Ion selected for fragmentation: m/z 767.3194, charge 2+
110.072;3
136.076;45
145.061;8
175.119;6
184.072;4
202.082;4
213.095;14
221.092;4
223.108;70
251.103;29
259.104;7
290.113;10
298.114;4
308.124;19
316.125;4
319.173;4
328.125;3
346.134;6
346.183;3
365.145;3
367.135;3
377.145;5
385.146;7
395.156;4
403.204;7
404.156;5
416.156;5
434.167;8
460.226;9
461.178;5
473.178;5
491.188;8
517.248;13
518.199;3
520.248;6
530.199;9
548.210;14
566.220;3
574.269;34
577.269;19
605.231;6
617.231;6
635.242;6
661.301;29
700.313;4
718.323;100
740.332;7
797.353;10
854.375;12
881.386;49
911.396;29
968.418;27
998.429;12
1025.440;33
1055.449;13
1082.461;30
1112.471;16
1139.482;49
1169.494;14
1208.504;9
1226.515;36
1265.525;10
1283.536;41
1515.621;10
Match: SYGSGGGSYGSGGGGGGGR [near certain, 99%]
Modified residues: none
Calculated monoisotopic mass: 1532.6240 Da
Error: +0.2 ppm
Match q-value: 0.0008
Neutral mass: 1532.624 Da
Specificity: one end was not made by the enzyme
Fragment matches:
136.08	imm(Y)
145.06	int(GS)
175.12	y1+
184.07	int(GSG-H2O)
202.08	int(GSG)
221.09	int(YG)
223.11	a2+
251.10	b2+
259.10	int(GSGG)
290.11	b3-H2O+
308.12	b3+
346.18	y4+
365.15	int(YGSG)
377.15	b4-H2O+
395.16	b4+
403.20	y5+
434.17	b5-H2O+
460.23	y6+
491.19	b6-H2O+
517.25	y7+
548.21	b7-H2O+
566.22	b7+
574.27	y8+
635.24	b8-H2O+
661.30	y9+
700.31	y10-H2O+
718.32	y10+
881.39	y11+
968.42	y12+
1025.44	y13+
1082.46	y14+
1139.48	y15+
1208.50	y16-H2O+
1226.52	y16+
1265.53	y17-H2O+
1283.54	y17+

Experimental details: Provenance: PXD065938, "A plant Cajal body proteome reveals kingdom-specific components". Organism of origin: Nicotiana benthamiana. Sample details: material: leaf; extract: streptavidin-enriched biotinylated proteins; treatment: biotin labelling; method: Q Exactive HF, top7; pooled peak list. Protease for the digest: trypsin. The software merged each recognised isotope cluster into one peak at charge 1.